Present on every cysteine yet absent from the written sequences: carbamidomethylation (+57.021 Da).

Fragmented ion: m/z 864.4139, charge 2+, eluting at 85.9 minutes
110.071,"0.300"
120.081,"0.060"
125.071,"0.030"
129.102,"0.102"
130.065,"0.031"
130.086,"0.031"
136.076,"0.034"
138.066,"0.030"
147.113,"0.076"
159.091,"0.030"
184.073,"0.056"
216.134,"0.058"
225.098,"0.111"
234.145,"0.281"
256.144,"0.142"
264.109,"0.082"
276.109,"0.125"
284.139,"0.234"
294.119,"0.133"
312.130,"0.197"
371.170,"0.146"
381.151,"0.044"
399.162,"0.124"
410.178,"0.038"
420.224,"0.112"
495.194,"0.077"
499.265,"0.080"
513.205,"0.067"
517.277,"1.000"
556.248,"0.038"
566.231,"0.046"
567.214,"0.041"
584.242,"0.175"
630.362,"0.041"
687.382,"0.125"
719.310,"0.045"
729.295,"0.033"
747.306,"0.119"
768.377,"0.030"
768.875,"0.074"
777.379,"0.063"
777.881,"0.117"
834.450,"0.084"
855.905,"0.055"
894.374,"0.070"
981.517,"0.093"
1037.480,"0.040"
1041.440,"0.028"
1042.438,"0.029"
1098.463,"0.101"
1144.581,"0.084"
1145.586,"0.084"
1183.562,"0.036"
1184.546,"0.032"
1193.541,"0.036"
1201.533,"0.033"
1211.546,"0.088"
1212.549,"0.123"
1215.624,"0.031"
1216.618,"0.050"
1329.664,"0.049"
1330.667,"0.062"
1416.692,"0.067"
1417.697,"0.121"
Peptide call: SSHSNAYFFGLPWSK
Confidence: 0.99
Competing matches: none
Modified residues: none
Mass error: +1.7 ppm
Intensity explained: 88%
Bonds covered: 13 of 14
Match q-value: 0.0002
Species: Phaffia rhodozyma
Measured neutral mass: 1726.813 Da
Residues the ladder does not order: none
Assignments:
110.071,"0.300" [immonium H]
120.081,"0.060" [immonium F]
125.071,"0.030" [none]
129.102,"0.102" [y1-18]
130.065,"0.031" [none]
130.086,"0.031" [y1-17]
136.076,"0.034" [immonium Y]
138.066,"0.030" [none]
147.113,"0.076" [y1]
159.091,"0.030" [immonium W]
184.073,"0.056" [none]
216.134,"0.058" [y2-18]
225.098,"0.111" [int. SH]
234.145,"0.281" [y2]
256.144,"0.142" [int. PW-28]
264.109,"0.082" [none]
276.109,"0.125" [none]
284.139,"0.234" [int. PW]
294.119,"0.133" [b3-18]
312.130,"0.197" [b3]
371.170,"0.146" [int. PWS]
381.151,"0.044" [b4-18]
399.162,"0.124" [b4]
410.178,"0.038" [int. HSNA]
420.224,"0.112" [y3]
495.194,"0.077" [b5-18]
499.265,"0.080" [y4-18]
513.205,"0.067" [b5]
517.277,"1.000" [y4]
556.248,"0.038" [a6]
566.231,"0.046" [b6-18]
567.214,"0.041" [b6-17]
584.242,"0.175" [b6]
630.362,"0.041" [y5]
687.382,"0.125" [y6]
719.310,"0.045" [a7]
729.295,"0.033" [b7-18]
747.306,"0.119" [b7]
768.377,"0.030" [y13-18^2]
768.875,"0.074" [none]
777.379,"0.063" [y13^2]
777.881,"0.117" [y13^2 isotope]
834.450,"0.084" [y7]
855.905,"0.055" [parent-17^2]
894.374,"0.070" [b8]
981.517,"0.093" [y8]
1037.480,"0.040" [none]
1041.440,"0.028" [b9]
1042.438,"0.029" [b9 isotope]
1098.463,"0.101" [b10]
1144.581,"0.084" [y9]
1145.586,"0.084" [y9 isotope]
1183.562,"0.036" [none]
1184.546,"0.032" [none]
1193.541,"0.036" [b11-18]
1201.533,"0.033" [none]
1211.546,"0.088" [b11]
1212.549,"0.123" [b11 isotope]
1215.624,"0.031" [y10]
1216.618,"0.050" [none]
1329.664,"0.049" [y11]
1330.667,"0.062" [y11 isotope]
1416.692,"0.067" [y12]
1417.697,"0.121" [none]

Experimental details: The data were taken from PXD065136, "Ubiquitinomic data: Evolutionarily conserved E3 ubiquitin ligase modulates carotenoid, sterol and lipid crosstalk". The sample analysed here came from Phaffia rhodozyma. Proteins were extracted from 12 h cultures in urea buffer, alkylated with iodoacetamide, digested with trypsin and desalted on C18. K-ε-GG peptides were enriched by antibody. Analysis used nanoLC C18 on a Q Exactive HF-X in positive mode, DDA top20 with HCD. Sample details: strain: CBS 6938; material: cells; time: 12 h culture; extract: K-ε-GG ubiquitin remnant peptide enrichment. The digesting enzyme was trypsin. Measured on Q Exactive HF-X (HCD).